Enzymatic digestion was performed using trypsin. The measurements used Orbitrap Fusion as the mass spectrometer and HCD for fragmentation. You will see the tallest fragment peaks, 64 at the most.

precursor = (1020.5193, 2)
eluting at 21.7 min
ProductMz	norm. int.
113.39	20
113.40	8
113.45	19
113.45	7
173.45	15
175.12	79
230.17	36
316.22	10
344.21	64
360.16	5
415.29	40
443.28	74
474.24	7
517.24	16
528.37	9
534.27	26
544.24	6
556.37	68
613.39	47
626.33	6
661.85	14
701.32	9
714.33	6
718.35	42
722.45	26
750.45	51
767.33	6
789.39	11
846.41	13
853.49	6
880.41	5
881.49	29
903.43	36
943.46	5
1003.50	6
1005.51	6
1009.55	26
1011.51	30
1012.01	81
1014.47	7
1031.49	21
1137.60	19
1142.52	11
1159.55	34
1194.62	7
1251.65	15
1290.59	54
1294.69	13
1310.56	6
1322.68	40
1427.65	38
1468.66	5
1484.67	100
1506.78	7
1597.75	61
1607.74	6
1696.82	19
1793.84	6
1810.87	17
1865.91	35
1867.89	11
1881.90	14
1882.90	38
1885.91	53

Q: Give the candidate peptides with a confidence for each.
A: [+229.1629]-NVLGHMQQGGAPSPFDR (near certain)

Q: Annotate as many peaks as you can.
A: 175.12 [y1], 534.27 [y4], 718.35 [y6], 789.39 [y7], 846.41 [y8], 903.43 [y9], 1031.49 [y10], 1159.55 [y11], 1290.59 [y12], 1427.65 [y13], 714.33 [y13^2], 1484.67 [y14], 1597.75 [y15], 1696.82 [y16], 344.21 [b1], 443.28 [b2], 556.37 [b3], 613.39 [b4], 750.45 [b5], 881.49 [b6], 1009.55 [b7], 1137.60 [b8], 1194.62 [b9], 1251.65 [b10], 626.33 [b10^2], 1322.68 [b11], 661.85 [b11^2], 1506.78 [b13], 1865.91 [b16], 517.24 [y4-17], 701.32 [y6-17], 1014.47 [y10-17], 1142.52 [y11-17], 316.22 [a1], 415.29 [a2], 528.37 [a3], 722.45 [a5], 853.49 [a6], 1294.69 [a11], 1011.51 [p-18^2], 1012.01 [p-17^2], 360.16 [internal PFD], 544.24 [internal PSPFD], 230.17 [cleaved tag]

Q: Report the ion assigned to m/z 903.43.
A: Ion y9 is the peak at m/z 903.43: the last 9 residues (GGAPSPFDR), charge 1+.

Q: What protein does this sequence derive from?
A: ATP-dependent 6-phosphofructokinase, platelet type (PFKP, Q01813), residues 667 to 683.